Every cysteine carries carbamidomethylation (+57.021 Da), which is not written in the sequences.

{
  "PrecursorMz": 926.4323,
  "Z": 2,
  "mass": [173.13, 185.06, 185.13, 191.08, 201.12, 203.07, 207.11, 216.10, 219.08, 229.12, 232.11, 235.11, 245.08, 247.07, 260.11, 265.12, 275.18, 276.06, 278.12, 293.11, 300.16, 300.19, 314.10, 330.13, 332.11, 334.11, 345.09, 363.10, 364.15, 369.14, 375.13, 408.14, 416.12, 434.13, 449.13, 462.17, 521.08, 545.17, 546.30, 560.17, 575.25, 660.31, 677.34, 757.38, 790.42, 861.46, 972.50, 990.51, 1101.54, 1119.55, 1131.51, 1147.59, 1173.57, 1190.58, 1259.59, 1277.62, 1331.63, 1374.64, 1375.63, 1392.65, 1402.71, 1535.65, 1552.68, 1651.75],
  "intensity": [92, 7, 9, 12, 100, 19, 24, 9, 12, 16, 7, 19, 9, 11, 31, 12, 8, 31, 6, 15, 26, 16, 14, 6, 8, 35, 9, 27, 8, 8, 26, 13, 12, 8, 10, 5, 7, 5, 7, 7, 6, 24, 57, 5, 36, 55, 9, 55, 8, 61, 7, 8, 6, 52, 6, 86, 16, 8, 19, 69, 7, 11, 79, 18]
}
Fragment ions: 278.12 is y2, 677.34 is y6, 790.42 is y7, 861.46 is y8, 990.51 is y9, 1119.55 is y10, 1190.58 is y11, 1277.62 is y12, 1392.65 is y13, 1552.68 is y14, 1651.75 is y15, 201.12 is b2, 300.19 is b3, 575.25 is b5, 1331.63 is b12, 260.11 is y2-H2O, 660.31 is y6-NH3, 972.50 is y9-H2O, 1101.54 is y10-H2O, 1374.64 is y13-H2O, 1375.63 is y13-NH3, 1535.65 is y14-NH3, 173.13 is a2, 185.06 is internal-DS-H2O, 185.13 is internal-AI, 203.07 is internal-DS, 216.10 is internal-SQ, 276.06 is internal-CD, 330.13 is internal-AEE, 345.09 is internal-CDS-H2O, 363.10 is internal-CDS, 375.13 is internal-VCD, 434.13 is internal-CDSA, 462.17 is internal-VCDS
Top candidate: SIVCDSAEEAIRVGSQM 0.99
Formula: C74H126N22O29S2 | Explained intensity: 76% | Backbone bonds with an ion: 12 of 16 | From protein: Aspartate aminotransferase (got-2.1, O01804) | Termini: one end was not made by the enzyme | Order taken from the database: S1-I2, V13-S15, Q16-M17

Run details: Organism of origin: Caenorhabditis elegans. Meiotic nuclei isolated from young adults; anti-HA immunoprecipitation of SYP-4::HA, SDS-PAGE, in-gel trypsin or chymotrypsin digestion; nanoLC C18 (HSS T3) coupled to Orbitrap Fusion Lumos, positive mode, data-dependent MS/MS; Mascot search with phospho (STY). The proteins were cleaved with chymotrypsin.